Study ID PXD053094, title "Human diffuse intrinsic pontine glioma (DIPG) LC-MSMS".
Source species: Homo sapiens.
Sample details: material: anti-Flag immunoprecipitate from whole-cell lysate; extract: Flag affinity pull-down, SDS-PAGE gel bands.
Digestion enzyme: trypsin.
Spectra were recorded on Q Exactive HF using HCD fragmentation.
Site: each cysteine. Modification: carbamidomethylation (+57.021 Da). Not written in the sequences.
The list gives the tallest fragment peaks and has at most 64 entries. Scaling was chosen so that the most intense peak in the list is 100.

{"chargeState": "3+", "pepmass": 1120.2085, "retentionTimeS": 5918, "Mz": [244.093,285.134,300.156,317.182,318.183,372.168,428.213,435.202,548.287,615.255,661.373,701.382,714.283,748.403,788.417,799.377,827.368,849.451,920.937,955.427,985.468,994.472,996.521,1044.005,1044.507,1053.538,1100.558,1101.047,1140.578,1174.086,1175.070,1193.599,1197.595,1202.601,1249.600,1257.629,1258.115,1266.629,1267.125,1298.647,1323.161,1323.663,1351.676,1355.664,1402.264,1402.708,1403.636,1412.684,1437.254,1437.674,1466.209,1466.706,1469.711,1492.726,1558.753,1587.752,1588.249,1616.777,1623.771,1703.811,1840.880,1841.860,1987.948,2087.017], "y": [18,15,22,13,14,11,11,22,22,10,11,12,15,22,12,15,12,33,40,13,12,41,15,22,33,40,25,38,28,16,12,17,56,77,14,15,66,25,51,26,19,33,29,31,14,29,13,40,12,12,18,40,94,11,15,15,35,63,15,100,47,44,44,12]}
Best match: none found